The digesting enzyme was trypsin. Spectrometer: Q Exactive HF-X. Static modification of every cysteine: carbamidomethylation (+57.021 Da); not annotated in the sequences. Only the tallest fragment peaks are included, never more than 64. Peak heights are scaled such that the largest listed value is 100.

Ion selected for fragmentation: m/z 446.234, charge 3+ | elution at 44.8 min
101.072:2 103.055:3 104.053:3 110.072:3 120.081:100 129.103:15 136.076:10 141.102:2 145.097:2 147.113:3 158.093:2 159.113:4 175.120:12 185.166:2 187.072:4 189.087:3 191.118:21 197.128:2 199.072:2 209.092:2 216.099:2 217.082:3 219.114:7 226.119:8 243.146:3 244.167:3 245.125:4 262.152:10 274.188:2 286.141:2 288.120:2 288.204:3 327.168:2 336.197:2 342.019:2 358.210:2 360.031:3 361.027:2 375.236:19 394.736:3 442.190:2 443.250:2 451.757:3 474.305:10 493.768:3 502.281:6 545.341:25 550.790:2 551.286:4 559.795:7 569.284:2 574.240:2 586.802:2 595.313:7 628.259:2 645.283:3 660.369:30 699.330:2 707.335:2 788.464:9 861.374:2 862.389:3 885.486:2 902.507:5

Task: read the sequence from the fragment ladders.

The precursor, m/z 446.234 with charge state 3+, has neutral mass 1335.680 Da.

y series, reading in from the C-terminus, initial value water plus a proton (19.018):
y1 175.120: +156.102 = R
y2 262.152: +87.032 = S
y3 375.236: +113.084 = L/I
y4 474.305: +99.069 = V
y5 545.341: +71.036 = A
y6 660.369: +115.028 = D
y7 788.464: +128.095 = K
y8 902.507: +114.043 = N
What remains between the final y ion and the whole peptide (MH+)? 434.18 = an unread stretch

These steps get as far as <gap 434.18>NKDAVLSR, leaving the gaps open. Each L may be isoleucine.

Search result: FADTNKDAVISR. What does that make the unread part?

434.18: FADT, 434.180 by calculation
Total: 1335.678 Da calculated, 1335.680 Da from the precursor.

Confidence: almost certain
Fragment matches:
* 120.081 = F immonium
* 660.369 = y6
* 545.341 = y5
* 191.118 = a2
* 375.236 = y3
* 175.120 = y1
* 474.305 = y4
* 262.152 = y2
* 788.464 = y7
* 595.313 = y11^2
* 219.114 = b2
* 559.795 = y10^2
* 502.281 = y9^2
* 902.507 = y8
* 551.286 = y10-NH3^2
* 245.125 = y2-NH3
* 187.072 = AD internal
* 394.736 = y7^2
* 493.768 = y9-NH3^2
* 189.087 = DT-CO internal
* 217.082 = DT internal
* 451.757 = y8^2
* 243.146 = NK internal
* 586.802 = y11-NH3^2
* 358.210 = y3-NH3
* 550.790 = y10-H2O^2
* 199.072 = DT-H2O internal
* 216.099 = TN internal
* 158.093 = y1-NH3
* 286.141 = DAV internal
* 885.486 = y8-NH3
* 288.120 = ADT internal